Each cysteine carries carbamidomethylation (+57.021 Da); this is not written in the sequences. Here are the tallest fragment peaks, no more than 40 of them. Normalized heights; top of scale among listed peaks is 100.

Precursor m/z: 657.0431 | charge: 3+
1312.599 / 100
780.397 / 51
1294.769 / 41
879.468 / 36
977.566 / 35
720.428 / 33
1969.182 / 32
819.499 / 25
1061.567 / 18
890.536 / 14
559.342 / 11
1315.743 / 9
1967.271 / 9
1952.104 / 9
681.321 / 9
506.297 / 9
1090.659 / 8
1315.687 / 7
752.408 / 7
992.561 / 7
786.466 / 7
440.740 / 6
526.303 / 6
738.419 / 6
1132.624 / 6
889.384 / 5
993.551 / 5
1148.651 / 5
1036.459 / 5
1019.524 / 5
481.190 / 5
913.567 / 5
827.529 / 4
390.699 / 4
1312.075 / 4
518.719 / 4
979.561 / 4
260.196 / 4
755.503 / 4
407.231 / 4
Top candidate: LSHANSAVVLSAVK(hib)VLM(ox)K (confidence 90%)
Modifications: hydroxyisobutyrylation on K14 and oxidation on M17
Chemical formula: C87H153N23O26S
Monoisotopic mass: 1968.1078 Da
Precursor mass error: -0.2 ppm
Matched intensity: 48%
Bonds covered: 9 of 17
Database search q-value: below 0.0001
Neutral mass: 1968.107 Da
Order taken from the database: L1-A7, L16-K18
Annotated peaks:
| m/z | ion |
|---|---|
| 390.699 | b8++ |
| 407.231 | y3+ |
| 506.297 | y4+ |
| 681.321 | b7+ |
| 720.428 | y5+ |
| 752.408 | a8+ |
| 755.503 | y6-CH4SO+ |
| 780.397 | b8+ |
| 819.499 | y6+ |
| 879.468 | b9+ |
| 890.536 | y7+ |
| 913.567 | y8-CH4SO+ |
| 977.566 | y8+ |
| 992.561 | b10+ |
| 1061.567 | b11-H2O+ |
| 1090.659 | y9+ |
| 1132.624 | b12-H2O+ |

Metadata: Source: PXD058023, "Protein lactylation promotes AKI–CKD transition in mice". The biological material was derived from Mus musculus. Experimental condition: material: kidney. Digestion protease: trypsin. Acquired on timsTOF Pro. Charge deconvolution was applied to those fragments whose charge was readable.